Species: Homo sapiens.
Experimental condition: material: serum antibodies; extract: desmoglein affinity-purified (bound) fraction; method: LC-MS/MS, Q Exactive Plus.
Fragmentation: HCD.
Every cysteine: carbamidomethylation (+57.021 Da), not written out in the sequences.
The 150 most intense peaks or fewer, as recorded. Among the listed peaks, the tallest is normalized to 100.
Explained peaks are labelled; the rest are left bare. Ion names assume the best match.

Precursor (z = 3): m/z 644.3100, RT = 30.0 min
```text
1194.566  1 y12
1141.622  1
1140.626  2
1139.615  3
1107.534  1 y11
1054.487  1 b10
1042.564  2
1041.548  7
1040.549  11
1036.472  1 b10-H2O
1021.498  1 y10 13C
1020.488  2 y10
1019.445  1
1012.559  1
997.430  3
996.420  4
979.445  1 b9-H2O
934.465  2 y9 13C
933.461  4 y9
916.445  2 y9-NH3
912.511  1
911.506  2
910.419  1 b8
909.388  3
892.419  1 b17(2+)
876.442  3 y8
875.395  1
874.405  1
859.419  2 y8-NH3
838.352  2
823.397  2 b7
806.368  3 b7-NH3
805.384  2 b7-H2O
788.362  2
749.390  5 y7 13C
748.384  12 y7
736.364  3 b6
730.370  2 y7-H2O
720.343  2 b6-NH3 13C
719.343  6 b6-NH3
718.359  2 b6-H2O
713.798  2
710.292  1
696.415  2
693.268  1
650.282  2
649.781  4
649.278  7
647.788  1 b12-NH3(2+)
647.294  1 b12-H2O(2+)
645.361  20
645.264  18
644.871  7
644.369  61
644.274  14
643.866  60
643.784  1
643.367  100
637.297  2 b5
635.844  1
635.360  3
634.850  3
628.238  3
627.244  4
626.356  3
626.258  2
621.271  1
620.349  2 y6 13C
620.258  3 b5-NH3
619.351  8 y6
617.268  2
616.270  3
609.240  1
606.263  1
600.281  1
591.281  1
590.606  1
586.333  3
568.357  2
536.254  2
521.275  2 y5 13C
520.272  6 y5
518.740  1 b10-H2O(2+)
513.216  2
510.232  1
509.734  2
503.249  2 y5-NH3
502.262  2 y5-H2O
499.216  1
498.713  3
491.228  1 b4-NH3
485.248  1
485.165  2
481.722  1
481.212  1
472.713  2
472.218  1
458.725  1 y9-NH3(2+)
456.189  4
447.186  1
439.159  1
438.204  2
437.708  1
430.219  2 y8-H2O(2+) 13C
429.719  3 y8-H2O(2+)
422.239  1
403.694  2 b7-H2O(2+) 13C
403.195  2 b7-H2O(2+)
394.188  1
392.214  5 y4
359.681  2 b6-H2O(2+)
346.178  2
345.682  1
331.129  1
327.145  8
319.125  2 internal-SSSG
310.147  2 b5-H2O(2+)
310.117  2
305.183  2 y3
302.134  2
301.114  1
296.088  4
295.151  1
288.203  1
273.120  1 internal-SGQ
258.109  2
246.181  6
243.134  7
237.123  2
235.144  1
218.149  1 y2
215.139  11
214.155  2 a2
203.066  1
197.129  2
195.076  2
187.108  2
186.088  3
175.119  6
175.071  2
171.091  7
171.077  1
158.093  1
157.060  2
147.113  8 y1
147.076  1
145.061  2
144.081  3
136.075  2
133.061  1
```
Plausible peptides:
1. QIEHEVSSSGQEVQSSAK isolated at M+1, probability 0.90
PTMs: none; Elemental formula: C78H128N24O33; Theoretical neutral mass: 1928.9076 Da; Intensity explained: 20%; Backbone bonds with an ion: 13 of 17; Protein: Keratin, type I cytoskeletal 9 (KRT9, P35527); Protein positions: 351-368; Order not fixed by the main ion series: Q1-E5